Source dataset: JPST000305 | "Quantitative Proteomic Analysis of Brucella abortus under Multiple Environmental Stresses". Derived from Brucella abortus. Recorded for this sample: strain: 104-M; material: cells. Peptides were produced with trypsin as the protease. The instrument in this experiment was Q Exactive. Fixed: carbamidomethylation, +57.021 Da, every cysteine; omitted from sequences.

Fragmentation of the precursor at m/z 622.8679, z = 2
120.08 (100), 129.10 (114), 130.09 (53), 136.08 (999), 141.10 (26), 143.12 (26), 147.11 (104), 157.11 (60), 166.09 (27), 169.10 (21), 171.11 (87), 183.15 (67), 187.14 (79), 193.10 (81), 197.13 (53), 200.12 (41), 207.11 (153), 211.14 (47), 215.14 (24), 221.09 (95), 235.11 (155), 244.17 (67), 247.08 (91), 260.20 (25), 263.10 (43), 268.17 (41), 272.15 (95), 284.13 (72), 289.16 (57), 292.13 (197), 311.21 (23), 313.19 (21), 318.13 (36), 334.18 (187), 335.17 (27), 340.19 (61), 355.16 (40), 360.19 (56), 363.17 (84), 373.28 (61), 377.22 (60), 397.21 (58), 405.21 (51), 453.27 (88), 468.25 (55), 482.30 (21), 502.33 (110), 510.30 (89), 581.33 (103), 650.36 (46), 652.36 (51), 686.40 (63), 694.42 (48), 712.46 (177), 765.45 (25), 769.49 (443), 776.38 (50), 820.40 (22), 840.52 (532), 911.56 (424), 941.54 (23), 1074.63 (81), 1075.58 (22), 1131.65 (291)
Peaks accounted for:
129.10 y1-H2O
130.09 y1-NH3
136.08 imm. Y
143.12 a2
147.11 y1
171.11 b2
183.15 internal PI-CO
193.10 internal GY-CO
207.11 internal YA-CO
211.14 internal PI
221.09 internal GY
235.11 internal YA
260.20 y2
268.17 internal GPI
292.13 internal GYA
334.18 b3
340.19 internal PIE
363.17 internal GYAA
373.28 y3
377.22 a4
397.21 internal GPIE
405.21 b4
453.27 internal PIEL
502.33 y4
712.46 y6
769.49 y7
840.52 y8
911.56 y9
1074.63 y10
1131.65 y11
Call: IGYAAGPIELIK
Reliability: firm
Modifications: none
Formula: C59H97N13O16
Theoretical neutral mass: 1243.7176 Da
Precursor error: +2.9 ppm
Matched intensity: 75%
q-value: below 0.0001
From protein: Aminotransferase (aspC, Q57C18)
Location: 248-259
Order taken from the database: P7-I8